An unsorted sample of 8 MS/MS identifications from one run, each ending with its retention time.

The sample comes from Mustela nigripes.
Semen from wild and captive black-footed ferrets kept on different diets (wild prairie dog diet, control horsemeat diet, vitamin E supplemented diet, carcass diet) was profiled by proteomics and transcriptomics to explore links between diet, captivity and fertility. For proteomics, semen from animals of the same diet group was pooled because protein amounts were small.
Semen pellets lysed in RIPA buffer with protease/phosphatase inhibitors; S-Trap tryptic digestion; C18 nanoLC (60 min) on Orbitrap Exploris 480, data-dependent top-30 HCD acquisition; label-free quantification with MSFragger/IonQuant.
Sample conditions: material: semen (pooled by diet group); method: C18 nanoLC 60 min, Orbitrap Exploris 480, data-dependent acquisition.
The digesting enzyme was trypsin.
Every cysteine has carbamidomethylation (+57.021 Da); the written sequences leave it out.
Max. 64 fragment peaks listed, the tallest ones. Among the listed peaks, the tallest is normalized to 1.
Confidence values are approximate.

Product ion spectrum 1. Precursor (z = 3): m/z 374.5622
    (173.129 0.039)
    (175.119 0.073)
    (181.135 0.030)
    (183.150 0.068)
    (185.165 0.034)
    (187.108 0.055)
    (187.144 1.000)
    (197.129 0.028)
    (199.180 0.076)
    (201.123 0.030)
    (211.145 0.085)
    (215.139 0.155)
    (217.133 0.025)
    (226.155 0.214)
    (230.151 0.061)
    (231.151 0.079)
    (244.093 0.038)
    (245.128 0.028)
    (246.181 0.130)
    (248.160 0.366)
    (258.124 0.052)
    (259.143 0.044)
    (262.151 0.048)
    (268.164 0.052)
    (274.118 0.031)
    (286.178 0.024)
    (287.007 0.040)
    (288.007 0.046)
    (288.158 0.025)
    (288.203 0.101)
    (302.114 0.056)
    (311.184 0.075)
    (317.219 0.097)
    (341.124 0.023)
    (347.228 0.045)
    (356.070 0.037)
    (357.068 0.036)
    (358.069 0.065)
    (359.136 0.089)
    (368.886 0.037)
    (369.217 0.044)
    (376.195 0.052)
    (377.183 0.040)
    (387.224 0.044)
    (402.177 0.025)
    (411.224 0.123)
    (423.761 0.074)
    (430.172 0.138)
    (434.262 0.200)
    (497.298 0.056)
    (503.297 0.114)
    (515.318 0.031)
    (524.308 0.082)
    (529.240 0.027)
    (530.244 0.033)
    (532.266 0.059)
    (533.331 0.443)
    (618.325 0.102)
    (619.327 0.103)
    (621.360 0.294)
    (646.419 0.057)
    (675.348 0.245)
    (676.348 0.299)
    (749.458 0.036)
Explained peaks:
248.160  y2
411.224  y3
524.308  y4
621.360  y5
311.184  y5^2
749.458  y6
423.761  y7^2
497.298  y8^2
230.151  y2-18
259.143  b2-17
347.228  b6-18^2
368.886  precursor-17^3
369.217  precursor-17^3 isotope
Rank 1: KFPKPLYTK (0.99)
RT: 11.6 min

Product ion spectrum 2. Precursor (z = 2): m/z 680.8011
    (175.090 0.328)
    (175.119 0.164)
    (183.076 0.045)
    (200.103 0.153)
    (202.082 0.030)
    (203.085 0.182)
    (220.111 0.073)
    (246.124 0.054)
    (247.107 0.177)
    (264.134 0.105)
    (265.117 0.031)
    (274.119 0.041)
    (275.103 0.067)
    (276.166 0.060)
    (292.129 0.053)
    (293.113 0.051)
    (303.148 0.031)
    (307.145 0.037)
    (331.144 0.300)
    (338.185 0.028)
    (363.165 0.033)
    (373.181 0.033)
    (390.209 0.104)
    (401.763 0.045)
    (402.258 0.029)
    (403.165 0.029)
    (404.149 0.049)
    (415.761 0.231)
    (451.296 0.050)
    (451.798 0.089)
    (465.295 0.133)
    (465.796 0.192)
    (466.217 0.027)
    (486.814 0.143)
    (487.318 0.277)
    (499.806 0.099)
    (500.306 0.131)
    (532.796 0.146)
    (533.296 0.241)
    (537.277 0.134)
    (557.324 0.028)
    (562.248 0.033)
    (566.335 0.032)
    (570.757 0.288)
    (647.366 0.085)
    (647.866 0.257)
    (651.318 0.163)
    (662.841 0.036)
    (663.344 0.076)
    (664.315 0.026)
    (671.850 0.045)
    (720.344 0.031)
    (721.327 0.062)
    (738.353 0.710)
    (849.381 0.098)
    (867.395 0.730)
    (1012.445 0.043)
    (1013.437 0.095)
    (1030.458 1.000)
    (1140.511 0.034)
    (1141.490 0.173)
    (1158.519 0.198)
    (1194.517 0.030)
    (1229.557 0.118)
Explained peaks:
175.119  y1
276.166  y2
390.209  y3
537.277  y4
651.318  y5
738.353  y6
867.395  y7
1030.458  y8
1158.519  y9
1229.557  y10
203.085  b2
331.144  b3
373.181  y3-17
720.344  y6-18
721.327  y6-17
849.381  y7-18
1012.445  y8-18
1013.437  y8-17
1140.511  y9-18
1141.490  y9-17
570.757  y9-18^2
175.090  a2
303.148  a3
200.103  int AQ
202.082  int SN
264.134  int QY-28
265.117  int YE-28
275.103  int YE-18
292.129  int QY
293.113  int YE
363.165  int AQY
Rank 1: MAQYESNFNTR (0.99)
RT: 13.3 min

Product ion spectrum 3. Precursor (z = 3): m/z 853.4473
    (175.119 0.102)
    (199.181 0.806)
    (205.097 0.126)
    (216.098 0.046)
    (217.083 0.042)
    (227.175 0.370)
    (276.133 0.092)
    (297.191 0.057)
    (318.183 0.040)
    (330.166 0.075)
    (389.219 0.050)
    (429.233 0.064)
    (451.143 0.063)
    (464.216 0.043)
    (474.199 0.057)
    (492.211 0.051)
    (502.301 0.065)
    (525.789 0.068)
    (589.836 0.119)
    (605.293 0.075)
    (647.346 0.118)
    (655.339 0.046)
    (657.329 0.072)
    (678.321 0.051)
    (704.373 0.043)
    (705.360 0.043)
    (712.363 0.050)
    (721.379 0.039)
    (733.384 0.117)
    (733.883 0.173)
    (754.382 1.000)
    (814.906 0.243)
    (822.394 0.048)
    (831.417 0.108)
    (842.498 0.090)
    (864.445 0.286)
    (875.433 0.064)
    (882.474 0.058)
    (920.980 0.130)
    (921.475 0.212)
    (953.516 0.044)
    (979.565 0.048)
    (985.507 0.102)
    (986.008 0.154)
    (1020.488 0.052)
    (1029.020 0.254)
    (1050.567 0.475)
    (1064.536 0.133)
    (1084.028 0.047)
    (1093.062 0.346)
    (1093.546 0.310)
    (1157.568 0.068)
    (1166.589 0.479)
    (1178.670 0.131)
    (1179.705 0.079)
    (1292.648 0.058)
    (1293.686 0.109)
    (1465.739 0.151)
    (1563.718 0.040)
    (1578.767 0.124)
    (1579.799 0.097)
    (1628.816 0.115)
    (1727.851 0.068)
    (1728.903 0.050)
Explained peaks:
175.119  y1
657.329  y5
754.382  y6
882.474  y7
953.516  y8
1050.567  y9
525.789  y9^2
1178.670  y10
589.836  y10^2
1293.686  y11
647.346  y11^2
1465.739  y13
733.384  y13^2
1628.816  y14
814.906  y14^2
1727.851  y15
864.445  y15^2
920.980  y16^2
985.507  y17^2
1029.020  y18^2
1064.536  y19^2
1093.062  y20^2
1166.589  y21^2
227.175  b2
502.301  b5
1020.488  y18-17^2
1084.028  y20-18^2
1157.568  y21-18^2
199.181  a2
205.097  int FG
216.098  int GAS
217.083  int SE
276.133  int FGA
297.191  int KPA
318.183  int IFG
330.166  int SEI
389.219  int IFGA
429.233  int SEIV
451.143  int YGN(deam)D
733.883  y13^2 isotope
921.475  y16^2 isotope
986.008  y17^2 isotope
Rank 1: LIFGASEIVYGN(deam)DKPAKPPQQER (0.90)
RT: 28.5 min

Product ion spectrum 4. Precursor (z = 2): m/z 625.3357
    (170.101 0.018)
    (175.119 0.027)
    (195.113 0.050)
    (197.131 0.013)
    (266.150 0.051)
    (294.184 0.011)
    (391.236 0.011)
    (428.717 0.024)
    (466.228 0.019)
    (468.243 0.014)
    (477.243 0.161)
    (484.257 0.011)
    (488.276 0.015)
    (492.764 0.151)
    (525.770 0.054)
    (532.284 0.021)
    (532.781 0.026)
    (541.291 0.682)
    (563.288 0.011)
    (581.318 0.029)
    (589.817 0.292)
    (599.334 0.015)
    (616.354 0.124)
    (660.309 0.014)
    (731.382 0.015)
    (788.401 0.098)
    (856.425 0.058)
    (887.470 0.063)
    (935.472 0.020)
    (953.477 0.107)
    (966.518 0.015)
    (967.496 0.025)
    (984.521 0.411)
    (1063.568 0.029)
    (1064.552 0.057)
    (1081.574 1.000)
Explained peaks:
616.354  y6
731.382  y7
788.401  y8
887.470  y9
984.521  y10
492.764  y10^2
1081.574  y11
541.291  y11^2
589.817  y12^2
266.150  b3
966.518  y10-18
967.496  y10-17
484.257  y10-17^2
1063.568  y11-18
1064.552  y11-17
532.284  y11-18^2
532.781  y11-17^2
195.113  int PP
294.184  int PPV
391.236  int PPPV
466.228  int PPVGD
Rank 1: APPPVGDQAGGRK (0.99)
RT: 8.3 min

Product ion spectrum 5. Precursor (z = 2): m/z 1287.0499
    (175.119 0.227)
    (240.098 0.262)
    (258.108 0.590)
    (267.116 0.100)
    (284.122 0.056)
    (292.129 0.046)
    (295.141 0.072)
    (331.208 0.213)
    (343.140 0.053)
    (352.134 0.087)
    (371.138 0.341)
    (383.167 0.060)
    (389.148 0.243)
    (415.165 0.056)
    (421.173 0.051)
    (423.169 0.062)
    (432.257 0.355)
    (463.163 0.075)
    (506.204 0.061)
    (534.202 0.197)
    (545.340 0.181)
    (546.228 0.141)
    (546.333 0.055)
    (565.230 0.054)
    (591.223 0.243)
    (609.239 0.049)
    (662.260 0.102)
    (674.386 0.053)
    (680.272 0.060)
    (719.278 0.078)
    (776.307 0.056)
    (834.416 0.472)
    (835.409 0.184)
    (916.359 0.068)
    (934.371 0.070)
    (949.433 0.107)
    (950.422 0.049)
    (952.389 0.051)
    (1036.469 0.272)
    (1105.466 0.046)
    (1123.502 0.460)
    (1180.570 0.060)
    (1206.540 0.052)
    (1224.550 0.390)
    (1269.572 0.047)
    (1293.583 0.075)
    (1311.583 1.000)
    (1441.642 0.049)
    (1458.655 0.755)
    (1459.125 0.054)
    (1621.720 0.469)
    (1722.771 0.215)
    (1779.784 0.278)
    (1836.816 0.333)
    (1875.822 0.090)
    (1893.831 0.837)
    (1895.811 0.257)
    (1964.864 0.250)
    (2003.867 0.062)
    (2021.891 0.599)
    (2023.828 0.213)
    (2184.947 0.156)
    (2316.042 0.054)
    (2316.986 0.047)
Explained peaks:
175.119  y1
331.208  y3
432.257  y4
545.340  y5
674.386  y6
834.416  y7
949.433  y8
1036.469  y9
1123.502  y10
1224.550  y11
1311.583  y12
1458.655  y13
1621.720  y14
1722.771  y15
1779.784  y16
1836.816  y17
1893.831  y18
1964.864  y19
2021.891  y20
2184.947  y21
258.108  b2
389.148  b3
609.239  b5
680.272  b6
952.389  b10
1206.540  y11-18
1293.583  y12-18
1441.642  y13-17
1875.822  y18-18
2003.867  y20-18
240.098  b2-18
371.138  b3-18
534.202  b4-18
591.223  b5-18
662.260  b6-18
719.278  b7-18
776.307  b8-18
934.371  b10-18
292.129  int YGA
352.134  int MYG
423.169  int QMY
Rank 1: EQMYGAGGGTYFSTSSDCEITGVR (0.99)
RT: 33.2 min

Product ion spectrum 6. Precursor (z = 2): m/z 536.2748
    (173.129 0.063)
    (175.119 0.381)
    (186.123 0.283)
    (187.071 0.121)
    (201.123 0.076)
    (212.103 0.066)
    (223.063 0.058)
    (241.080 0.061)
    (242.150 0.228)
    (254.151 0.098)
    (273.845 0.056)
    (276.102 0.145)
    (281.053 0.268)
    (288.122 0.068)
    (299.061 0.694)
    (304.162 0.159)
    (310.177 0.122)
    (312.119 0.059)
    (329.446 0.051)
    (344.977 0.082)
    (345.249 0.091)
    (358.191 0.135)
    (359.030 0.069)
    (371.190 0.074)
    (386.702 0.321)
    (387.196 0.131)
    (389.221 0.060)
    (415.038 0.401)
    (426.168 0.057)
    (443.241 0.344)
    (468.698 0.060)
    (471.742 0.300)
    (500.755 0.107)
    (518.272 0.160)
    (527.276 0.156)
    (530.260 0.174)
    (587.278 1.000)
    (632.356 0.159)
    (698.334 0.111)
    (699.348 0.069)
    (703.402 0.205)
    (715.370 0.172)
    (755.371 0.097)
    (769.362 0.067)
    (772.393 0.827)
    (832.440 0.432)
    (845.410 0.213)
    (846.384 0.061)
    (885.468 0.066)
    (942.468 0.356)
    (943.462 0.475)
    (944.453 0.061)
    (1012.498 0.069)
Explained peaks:
175.119  y1
304.162  y2
530.260  y4
587.278  y5
715.370  y6
358.191  y6^2
772.393  y7
386.702  y7^2
885.468  y8
443.241  y8^2
500.755  y9^2
187.071  b2
698.334  y6-17
755.371  y7-17
527.276  precursor-18^2
186.123  int GK
Rank 1: ADIGKGPEER (0.99)
RT: 10.6 min

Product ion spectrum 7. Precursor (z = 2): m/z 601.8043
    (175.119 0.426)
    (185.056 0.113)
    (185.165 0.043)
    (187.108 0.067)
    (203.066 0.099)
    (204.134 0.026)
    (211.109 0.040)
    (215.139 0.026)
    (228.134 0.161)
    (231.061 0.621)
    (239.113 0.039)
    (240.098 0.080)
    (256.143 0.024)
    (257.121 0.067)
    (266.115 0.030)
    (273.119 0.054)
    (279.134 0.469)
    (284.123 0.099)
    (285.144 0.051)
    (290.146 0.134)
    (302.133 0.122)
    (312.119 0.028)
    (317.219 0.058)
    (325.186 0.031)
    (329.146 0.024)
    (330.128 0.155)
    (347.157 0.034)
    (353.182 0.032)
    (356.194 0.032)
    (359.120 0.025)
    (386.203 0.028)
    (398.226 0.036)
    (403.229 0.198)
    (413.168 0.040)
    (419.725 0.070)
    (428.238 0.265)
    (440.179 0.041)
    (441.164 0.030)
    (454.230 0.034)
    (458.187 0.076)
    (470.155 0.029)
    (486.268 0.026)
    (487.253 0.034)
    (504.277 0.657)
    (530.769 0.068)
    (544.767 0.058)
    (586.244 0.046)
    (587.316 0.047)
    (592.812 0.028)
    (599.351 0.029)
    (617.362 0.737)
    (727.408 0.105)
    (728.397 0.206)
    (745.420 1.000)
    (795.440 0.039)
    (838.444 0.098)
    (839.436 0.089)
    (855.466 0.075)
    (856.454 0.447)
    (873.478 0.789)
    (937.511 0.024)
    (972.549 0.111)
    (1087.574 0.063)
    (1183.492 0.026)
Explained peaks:
175.119  y1
290.146  y2
403.229  y3
504.277  y4
617.362  y5
745.420  y6
873.478  y7
972.549  y8
1087.574  y9
231.061  b2
330.128  b3
458.187  b4
586.244  b5
273.119  y2-17
386.203  y3-17
486.268  y4-18
487.253  y4-17
599.351  y5-18
727.408  y6-18
728.397  y6-17
855.466  y7-18
856.454  y7-17
428.238  y7-18^2
312.119  b3-18
440.179  b4-18
441.164  b4-17
203.066  a2
302.133  a3
215.139  int LT
228.134  int VQ
356.194  int VQQ
Rank 1: N(deam)DVQQLTLDR (0.99)
RT: 24.1 min

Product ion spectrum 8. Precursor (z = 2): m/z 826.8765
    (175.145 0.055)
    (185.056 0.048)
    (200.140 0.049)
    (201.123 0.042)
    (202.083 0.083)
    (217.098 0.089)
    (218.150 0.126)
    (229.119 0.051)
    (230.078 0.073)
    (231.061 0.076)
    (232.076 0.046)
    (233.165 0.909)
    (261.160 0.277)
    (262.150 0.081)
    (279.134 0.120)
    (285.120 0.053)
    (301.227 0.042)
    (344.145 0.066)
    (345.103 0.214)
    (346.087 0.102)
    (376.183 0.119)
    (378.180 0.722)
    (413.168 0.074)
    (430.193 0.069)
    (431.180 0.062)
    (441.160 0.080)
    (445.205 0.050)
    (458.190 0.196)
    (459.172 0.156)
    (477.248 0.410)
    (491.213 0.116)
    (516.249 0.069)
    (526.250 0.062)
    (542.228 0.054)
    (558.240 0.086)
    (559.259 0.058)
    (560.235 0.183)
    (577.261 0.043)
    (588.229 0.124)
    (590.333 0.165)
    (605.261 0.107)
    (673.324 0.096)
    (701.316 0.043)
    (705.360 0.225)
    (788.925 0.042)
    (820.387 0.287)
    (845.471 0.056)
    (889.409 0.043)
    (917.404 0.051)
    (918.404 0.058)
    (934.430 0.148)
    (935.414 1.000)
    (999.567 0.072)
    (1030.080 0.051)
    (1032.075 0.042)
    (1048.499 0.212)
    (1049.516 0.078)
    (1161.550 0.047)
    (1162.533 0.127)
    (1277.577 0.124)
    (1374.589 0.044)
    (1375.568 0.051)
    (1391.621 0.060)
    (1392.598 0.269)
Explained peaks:
218.150  y2
378.180  y3
477.248  y4
590.333  y5
705.360  y6
820.387  y7
935.414  y8
1048.499  y9
1162.533  y10
1277.577  y11
1392.598  y12
261.160  b2
376.183  b3
491.213  b4
605.261  b5
200.140  y2-18
201.123  y2-17
917.404  y8-18
1374.589  y12-18
1375.568  y12-17
588.229  b5-17
701.316  b6-17
233.165  a2
577.261  a5
202.083  int DN-28
229.119  int LD
230.078  int DN
231.061  int DD
232.076  int CA
344.145  int LDD
345.103  int DDN
346.087  int N(deam)DD
458.190  int LDDN
459.172  int IN(deam)DD
918.404  y8-18 isotope
Rank 1: FLDDNIN(deam)DDIVCAK (0.98)
RT: 33.1 min